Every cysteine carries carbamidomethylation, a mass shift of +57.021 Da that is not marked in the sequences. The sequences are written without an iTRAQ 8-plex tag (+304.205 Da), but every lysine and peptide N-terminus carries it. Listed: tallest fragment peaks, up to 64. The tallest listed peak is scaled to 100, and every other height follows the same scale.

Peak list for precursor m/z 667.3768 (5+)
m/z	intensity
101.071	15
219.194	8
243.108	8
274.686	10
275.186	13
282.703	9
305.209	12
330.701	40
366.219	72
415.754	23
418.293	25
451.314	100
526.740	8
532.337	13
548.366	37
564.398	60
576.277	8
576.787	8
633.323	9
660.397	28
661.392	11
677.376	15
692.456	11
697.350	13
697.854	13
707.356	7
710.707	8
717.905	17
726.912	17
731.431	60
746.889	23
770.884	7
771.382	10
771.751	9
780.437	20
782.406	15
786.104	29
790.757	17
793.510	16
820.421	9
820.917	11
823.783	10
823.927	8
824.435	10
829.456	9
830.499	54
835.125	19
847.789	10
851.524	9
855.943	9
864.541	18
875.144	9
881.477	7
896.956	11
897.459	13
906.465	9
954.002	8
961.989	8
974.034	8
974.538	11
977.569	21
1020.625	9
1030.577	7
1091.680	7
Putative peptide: INQAVFPALQGGPHEHQIAGVATQLK
Assignment confidence: high, 99%
PTMs: only the fixed ones
Molecular formula: C136[13C]14H242N42[15N]2O41
Monoisotopic mass: 3331.8615 Da
Precursor mass error: -4.1 ppm
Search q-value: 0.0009
Precursor neutral mass: 3331.848 Da
Residues whose order the peaks leave open: P7-Q10, G11-I18
Assigned peaks: [(451.314, "y1"), (564.398, "y2"), (282.703, "y2++"), (692.456, "y3"), (793.510, "y4"), (864.541, "y5"), (1020.625, "y7"), (1091.680, "y8"), (974.034, "y16++"), (786.104, "y20+++"), (835.125, "y21+++"), (418.293, "b1"), (532.337, "b2"), (660.397, "b3"), (731.431, "b4"), (830.499, "b5"), (977.569, "b6"), (771.751, "b19+++"), (790.757, "b20+++"), (823.783, "b21+++"), (726.912, "y11-NH3++"), (243.108, "internal NQ"), (101.071, "Imm-Q"), (305.209, "intact tag"), (974.538, "y16++ M+1")]

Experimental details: Source species: Phaeodactylum tricornutum. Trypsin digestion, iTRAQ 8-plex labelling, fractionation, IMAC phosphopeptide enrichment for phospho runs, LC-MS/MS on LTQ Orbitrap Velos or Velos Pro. Sample details: material: cells. Proteins were cut into peptides with trypsin. The instrument was LTQ Orbitrap Velos.